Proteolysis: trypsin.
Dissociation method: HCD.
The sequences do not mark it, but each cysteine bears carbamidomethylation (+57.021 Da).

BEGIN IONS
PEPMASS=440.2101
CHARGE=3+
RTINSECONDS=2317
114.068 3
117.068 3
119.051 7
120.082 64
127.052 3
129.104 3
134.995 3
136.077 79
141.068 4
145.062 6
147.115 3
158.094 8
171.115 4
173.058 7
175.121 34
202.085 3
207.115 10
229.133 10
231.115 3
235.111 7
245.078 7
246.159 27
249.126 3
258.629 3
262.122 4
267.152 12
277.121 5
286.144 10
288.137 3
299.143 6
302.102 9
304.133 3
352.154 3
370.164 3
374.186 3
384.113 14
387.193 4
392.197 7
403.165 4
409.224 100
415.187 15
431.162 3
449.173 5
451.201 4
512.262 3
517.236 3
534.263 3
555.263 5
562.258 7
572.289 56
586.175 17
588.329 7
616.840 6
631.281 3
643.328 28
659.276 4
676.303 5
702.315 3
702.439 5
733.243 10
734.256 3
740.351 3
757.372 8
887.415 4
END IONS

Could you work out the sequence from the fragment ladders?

Neutral mass 1317.608 Da (precursor m/z 440.2101, 3+).

y ions: C-terminus first, starting mass water plus a proton (19.018):
y1 175.121: +156.103 = R
y2 246.159: +71.038 = A
y3 409.224: +163.065 = Y
y4 572.289: +163.065 = Y
y5 643.328: +71.039 = A
y6 757.372: +114.044 = N
Last y -> MH+ (whole peptide): 561.24 = unidentified residues

Reading from the N-terminal end, the b series starts at a proton (1.007):
b2 171.115: +170.108 = a gap that could be A + V, or G + L/I
b3 286.144: +115.029 = D
b4 415.187: +129.043 = E
b5 562.258: +147.071 = F
b6 676.303: +114.045 = N

Sequence with mass gaps: [170.108]DEFNAYYAR.

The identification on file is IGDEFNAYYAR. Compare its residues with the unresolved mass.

Gap 170.108 -> IG (170.106)
Total: 1317.599 Da calculated, 1317.608 Da from the precursor.

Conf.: 99%
Peak annotations: 120.082 is Imm-F; 136.077 is Imm-Y; 145.062 is internal GD-CO; 158.094 is y1-NH3; 171.115 is b2; 173.058 is internal GD; 175.121 is y1; 207.115 is internal AY-CO; 229.133 is y2-NH3; 235.111 is internal AY; 245.078 is internal DE; 246.159 is y2; 249.126 is internal EF-CO; 262.122 is internal FN; 277.121 is internal EF; 286.144 is b3; 302.102 is internal GDE; 387.193 is a4; 392.197 is y3-NH3; 409.224 is y3; 415.187 is b4; 449.173 is internal GDEF; 534.263 is a5; 555.263 is y4-NH3; 562.258 is b5; 572.289 is y4; 643.328 is y5; 659.276 is b6-NH3; 676.303 is b6; 740.351 is y6-NH3; 757.372 is y6; 887.415 is y7-NH3